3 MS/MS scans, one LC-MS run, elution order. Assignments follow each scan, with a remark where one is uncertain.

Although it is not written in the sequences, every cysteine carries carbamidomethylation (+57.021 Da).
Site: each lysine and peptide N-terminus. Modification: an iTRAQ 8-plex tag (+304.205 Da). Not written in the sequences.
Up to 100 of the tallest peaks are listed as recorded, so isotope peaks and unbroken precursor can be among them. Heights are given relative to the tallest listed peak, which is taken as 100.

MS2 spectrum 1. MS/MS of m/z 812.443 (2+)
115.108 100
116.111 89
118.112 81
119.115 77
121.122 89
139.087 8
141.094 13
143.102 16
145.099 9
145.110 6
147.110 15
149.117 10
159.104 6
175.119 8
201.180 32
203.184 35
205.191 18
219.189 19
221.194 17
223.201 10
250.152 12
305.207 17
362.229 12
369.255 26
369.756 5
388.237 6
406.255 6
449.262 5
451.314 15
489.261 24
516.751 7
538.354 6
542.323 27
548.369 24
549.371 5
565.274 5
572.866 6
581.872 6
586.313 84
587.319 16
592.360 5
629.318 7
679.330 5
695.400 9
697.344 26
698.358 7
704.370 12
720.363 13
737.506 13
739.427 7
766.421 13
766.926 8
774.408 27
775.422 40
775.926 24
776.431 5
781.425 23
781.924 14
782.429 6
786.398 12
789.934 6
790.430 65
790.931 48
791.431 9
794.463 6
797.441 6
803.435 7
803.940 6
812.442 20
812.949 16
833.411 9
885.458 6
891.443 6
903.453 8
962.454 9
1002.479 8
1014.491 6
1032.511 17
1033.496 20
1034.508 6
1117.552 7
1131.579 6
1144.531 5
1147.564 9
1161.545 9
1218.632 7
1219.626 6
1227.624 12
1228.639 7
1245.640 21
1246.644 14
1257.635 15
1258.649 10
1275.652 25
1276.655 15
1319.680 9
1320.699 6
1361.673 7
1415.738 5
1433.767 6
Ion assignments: 451.31 [y1]; 548.37 [y2]; 786.40 [y4]; 885.46 [y5]; 1218.63 [y8]; 406.26 [b1]; 592.36 [b3]; 739.43 [b4]; 697.34 [y3-H2O]; 803.44 [p-H2O^2+]; 812.44 [p^2+]; 115.11 [tag reporter]; 116.11 [tag reporter]; 118.11 [tag reporter]; 119.12 [tag reporter]; 121.12 [tag reporter]; 549.37 [y2 isotope]; 803.94 [p-H2O^2+ isotope]; 812.95 [p^2+ isotope]; 1219.63 [y8 isotope]
Putative IDs:
  TSVFVAEPK with a calcium ion in place of two protons (+37.947 Da); the site is not settled | 40%

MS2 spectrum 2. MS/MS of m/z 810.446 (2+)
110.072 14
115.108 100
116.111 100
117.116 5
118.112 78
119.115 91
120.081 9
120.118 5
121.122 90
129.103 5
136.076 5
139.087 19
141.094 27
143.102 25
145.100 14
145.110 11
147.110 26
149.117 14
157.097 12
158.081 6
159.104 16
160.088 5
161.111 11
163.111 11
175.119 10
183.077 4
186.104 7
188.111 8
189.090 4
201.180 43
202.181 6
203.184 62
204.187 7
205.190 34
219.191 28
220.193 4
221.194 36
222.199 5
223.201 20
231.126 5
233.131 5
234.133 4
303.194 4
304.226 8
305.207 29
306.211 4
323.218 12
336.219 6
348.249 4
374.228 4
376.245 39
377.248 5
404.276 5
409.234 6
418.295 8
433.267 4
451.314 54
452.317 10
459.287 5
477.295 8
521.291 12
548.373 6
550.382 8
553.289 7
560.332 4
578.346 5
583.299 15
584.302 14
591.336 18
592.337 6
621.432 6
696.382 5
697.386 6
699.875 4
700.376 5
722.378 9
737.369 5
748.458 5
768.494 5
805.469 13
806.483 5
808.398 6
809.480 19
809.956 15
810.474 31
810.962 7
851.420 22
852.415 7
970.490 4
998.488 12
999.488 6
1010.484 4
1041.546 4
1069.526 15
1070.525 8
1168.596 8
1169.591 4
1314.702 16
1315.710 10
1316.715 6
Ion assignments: 451.31 [y1]; 550.38 [y2]; 621.43 [y3]; 768.49 [y4]; 376.25 [b1]; 477.30 [b2]; 591.34 [b3]; 722.38 [b4]; 851.42 [b5]; 998.49 [b6]; 1069.53 [b7]; 1168.60 [b8]; 459.29 [b2-H2O]; 348.25 [a1]; 970.49 [a6]; 809.96 [p^2+]; 115.11 [tag reporter]; 116.11 [tag reporter]; 117.12 [tag reporter]; 118.11 [tag reporter]; 119.12 [tag reporter]; 120.12 [tag reporter]; 121.12 [tag reporter]; 377.25 [b1 isotope]; 452.32 [y1 isotope]; 592.34 [b3 isotope]; 852.42 [b5 isotope]; 999.49 [b6 isotope]; 1070.53 [b7 isotope]; 1169.59 [b8 isotope]
Putative IDs:
  ATNMEFAVK with an M+1 precursor | 90%
Modified residues: only the fixed ones
Share of listed intensity explained: 48%
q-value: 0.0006

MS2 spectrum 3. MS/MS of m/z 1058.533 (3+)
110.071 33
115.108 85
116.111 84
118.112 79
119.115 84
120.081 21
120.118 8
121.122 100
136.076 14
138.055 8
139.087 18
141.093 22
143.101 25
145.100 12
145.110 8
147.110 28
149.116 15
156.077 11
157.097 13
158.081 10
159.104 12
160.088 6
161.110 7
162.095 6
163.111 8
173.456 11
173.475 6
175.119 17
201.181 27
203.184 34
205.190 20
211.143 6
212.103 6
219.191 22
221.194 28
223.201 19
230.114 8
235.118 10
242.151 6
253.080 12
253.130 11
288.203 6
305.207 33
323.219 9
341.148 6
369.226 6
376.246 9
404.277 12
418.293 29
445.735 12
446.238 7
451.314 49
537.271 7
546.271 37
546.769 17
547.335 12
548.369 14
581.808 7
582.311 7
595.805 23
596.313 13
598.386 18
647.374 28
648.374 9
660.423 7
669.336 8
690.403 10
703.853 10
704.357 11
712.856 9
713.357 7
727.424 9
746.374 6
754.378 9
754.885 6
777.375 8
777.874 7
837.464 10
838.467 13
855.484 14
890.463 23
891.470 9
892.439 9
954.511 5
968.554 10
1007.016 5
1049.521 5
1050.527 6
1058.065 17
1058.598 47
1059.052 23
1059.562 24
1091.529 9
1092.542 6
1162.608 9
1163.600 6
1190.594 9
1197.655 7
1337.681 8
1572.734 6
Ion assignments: 451.31 [y1]; 598.39 [y2]; 727.42 [y3]; 855.48 [y4]; 968.55 [y5]; 1197.66 [y7]; 647.37 [b3]; 890.46 [b6]; 445.74 [b6^2+]; 1091.53 [b8]; 546.27 [b8^2+]; 1190.59 [b9]; 595.81 [b9^2+]; 1337.68 [b10]; 669.34 [b10^2+]; 712.86 [b11^2+]; 837.46 [y4-H2O]; 838.47 [y4-NH3]; 537.27 [b8-H2O^2+]; 703.85 [b11-H2O^2+]; 777.38 [b12-H2O^2+]; 1162.61 [a9]; 115.11 [tag reporter]; 116.11 [tag reporter]; 118.11 [tag reporter]; 119.12 [tag reporter]; 120.12 [tag reporter]; 121.12 [tag reporter]; 446.24 [b6^2+ isotope]; 546.77 [b8^2+ isotope]; 596.31 [b9^2+ isotope]; 648.37 [b3 isotope]; 704.36 [b11-H2O^2+ isotope]; 713.36 [b11^2+ isotope]; 777.87 [b12-H2O^2+ isotope]; 891.47 [b6 isotope]; 1092.54 [b8 isotope]
Putative IDs:
  RADGAN[Deamidated]SNVFSM[Oxidation]FEQTQIQEFK with an M+1 precursor | 85%
Modified residues: deamidation on N6 and oxidation on M12
Share of listed intensity explained: 50%
Protein's organism: Sus scrofa

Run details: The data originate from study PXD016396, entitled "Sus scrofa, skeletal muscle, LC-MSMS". Organism of origin: Sus scrofa domesticus. Digested with trypsin. Fragmentation: HCD; instrument: Orbitrap Fusion.